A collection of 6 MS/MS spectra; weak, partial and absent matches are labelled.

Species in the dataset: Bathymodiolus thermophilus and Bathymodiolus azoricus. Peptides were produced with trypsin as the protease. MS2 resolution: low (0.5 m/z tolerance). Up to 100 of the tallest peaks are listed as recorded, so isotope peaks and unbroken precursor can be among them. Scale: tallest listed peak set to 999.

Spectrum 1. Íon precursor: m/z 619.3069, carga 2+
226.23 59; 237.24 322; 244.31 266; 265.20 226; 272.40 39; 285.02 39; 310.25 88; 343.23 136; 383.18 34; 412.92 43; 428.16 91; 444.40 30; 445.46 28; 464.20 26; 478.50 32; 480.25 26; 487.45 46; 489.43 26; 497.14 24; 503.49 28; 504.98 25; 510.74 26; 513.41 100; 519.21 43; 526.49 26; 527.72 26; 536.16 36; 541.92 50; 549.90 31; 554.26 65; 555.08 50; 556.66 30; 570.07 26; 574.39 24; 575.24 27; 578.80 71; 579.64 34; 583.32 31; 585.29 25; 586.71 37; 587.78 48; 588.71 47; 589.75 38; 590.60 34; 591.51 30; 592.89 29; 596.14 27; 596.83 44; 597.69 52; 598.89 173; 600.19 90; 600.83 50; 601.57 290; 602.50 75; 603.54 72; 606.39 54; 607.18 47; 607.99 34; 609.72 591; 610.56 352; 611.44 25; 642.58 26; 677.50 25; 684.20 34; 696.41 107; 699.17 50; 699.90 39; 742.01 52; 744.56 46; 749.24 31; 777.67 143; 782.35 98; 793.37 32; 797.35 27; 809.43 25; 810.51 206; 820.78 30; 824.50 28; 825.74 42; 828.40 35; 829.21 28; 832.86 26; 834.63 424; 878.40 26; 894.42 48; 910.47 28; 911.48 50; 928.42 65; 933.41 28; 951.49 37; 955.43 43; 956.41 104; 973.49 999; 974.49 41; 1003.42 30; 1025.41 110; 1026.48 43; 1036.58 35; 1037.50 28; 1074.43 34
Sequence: TYYNSSLVYK
Assignment confidence: likely
Marked peaks:
ion	m/z
y_2	310.25
y_6	696.41
y_7	810.51
y_8	973.49
b_2	265.20
b_3	428.16
b_8	928.42
b_8-H2O	910.47
b_8-NH3	911.48
a_2	237.24
y_8 iso1	974.49

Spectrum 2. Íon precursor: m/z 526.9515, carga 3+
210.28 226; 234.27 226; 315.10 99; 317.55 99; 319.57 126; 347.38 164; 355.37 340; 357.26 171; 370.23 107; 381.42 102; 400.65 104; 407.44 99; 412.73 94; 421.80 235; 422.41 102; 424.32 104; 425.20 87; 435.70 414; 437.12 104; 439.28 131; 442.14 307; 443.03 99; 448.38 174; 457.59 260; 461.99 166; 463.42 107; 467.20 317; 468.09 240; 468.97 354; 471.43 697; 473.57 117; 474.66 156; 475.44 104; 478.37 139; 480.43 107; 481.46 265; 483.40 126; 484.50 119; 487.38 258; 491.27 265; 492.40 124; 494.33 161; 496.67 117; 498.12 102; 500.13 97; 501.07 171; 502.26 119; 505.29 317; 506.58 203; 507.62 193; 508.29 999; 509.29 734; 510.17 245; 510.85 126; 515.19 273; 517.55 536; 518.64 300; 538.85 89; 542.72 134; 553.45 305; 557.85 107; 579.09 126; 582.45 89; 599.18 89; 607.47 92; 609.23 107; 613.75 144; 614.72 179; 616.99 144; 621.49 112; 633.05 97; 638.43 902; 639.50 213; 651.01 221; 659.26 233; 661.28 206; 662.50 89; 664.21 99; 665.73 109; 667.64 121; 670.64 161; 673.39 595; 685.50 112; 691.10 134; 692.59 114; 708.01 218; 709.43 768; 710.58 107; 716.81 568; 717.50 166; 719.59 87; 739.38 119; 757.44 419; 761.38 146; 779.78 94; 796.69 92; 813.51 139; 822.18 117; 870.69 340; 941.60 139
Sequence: no peptide assigned

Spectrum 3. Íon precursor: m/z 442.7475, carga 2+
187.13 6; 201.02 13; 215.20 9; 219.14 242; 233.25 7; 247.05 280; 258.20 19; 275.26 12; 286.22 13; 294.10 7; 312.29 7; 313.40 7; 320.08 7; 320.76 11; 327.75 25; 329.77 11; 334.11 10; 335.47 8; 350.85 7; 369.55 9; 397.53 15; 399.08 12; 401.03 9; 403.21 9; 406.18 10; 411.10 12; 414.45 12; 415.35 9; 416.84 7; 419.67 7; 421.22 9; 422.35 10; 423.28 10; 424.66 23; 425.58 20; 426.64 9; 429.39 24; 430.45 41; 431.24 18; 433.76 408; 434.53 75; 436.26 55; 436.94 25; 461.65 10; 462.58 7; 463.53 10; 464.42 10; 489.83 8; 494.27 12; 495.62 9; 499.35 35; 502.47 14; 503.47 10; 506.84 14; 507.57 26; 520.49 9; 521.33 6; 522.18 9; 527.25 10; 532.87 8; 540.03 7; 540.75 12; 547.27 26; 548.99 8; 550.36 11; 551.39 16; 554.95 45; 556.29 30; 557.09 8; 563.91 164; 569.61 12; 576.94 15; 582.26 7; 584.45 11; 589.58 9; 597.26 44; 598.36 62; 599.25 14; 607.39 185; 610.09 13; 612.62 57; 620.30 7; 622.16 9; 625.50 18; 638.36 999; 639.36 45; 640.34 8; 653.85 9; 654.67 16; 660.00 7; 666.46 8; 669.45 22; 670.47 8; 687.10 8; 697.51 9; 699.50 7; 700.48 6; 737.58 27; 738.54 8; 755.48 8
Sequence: FVSIYGAK
Assignment confidence: toss-up
Marked peaks:
ion	m/z
y_6	638.36
y_7	737.58
b_2	247.05
b_4-H2O	429.39
a_2	219.14
parent-H2O^2	433.76
y_7 iso1	738.54

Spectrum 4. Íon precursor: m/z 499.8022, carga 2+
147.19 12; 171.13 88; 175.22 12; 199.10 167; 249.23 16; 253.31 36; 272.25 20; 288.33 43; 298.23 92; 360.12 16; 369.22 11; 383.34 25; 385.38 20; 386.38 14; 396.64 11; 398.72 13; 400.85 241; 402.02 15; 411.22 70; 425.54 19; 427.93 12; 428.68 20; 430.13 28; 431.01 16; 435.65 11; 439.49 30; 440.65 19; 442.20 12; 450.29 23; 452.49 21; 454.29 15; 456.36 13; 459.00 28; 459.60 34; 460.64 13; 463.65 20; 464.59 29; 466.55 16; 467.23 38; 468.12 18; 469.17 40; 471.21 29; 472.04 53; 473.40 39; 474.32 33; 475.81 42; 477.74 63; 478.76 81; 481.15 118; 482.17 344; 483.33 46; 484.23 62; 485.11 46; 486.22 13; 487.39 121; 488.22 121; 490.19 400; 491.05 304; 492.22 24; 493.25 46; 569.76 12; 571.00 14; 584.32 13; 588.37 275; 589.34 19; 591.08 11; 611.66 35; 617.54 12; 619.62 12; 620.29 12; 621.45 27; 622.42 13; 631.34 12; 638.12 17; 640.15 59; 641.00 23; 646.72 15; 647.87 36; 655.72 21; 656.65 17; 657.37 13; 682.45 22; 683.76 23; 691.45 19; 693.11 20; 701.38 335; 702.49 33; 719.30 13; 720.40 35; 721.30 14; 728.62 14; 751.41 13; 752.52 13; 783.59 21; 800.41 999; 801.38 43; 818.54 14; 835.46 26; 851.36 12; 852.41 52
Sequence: VVVLNNNVK
Assignment confidence: very likely
Modifications: none
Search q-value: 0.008
Marked peaks:
ion	m/z
y_5	588.37
y_6	701.38
y_7	800.41
y_7^2	400.85
b_2	199.10
b_3	298.23
b_4	411.22
b_8	852.41
b_8-NH3	835.46
a_2	171.13
y_5 iso1	589.34
y_6 iso1	702.49
y_7 iso1	801.38

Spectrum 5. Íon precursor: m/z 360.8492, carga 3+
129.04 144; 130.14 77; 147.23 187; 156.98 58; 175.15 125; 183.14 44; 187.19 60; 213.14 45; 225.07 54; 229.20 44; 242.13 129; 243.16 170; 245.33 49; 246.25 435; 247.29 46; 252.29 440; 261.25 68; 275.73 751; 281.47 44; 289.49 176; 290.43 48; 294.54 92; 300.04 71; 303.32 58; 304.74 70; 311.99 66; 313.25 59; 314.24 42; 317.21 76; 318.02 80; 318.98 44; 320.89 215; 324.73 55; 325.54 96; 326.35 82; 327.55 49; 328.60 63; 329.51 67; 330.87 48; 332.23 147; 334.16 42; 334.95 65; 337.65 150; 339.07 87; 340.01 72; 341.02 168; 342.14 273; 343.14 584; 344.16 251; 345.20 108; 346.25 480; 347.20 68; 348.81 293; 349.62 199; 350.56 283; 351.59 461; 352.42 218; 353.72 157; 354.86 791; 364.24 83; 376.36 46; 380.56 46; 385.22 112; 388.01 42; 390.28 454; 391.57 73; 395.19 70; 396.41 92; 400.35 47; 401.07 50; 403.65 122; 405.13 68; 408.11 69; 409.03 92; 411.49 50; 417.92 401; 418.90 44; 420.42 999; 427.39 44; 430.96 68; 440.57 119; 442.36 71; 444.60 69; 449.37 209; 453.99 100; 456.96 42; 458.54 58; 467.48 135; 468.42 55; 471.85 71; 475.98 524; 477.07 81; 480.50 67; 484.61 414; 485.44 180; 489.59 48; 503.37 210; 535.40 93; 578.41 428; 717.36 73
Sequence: none found

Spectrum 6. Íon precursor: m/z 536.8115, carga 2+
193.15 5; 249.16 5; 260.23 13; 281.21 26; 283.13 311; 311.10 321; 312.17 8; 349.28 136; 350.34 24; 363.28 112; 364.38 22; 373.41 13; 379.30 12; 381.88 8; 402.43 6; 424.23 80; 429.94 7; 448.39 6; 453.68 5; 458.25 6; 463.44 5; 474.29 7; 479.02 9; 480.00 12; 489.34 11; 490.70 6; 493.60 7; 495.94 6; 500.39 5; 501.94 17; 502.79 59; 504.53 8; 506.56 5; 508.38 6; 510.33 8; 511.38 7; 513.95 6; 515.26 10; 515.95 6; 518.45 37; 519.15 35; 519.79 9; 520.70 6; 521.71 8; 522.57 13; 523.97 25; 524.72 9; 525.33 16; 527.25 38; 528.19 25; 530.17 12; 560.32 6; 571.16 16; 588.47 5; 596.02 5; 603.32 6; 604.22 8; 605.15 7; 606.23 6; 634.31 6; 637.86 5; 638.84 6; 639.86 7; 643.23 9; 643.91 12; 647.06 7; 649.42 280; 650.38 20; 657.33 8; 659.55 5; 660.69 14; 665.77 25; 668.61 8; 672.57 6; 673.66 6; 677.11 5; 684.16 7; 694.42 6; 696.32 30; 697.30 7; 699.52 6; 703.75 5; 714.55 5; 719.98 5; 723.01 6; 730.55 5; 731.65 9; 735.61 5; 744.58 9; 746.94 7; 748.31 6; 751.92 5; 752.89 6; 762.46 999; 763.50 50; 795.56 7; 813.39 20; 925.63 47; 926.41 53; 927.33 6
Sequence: no peptide assigned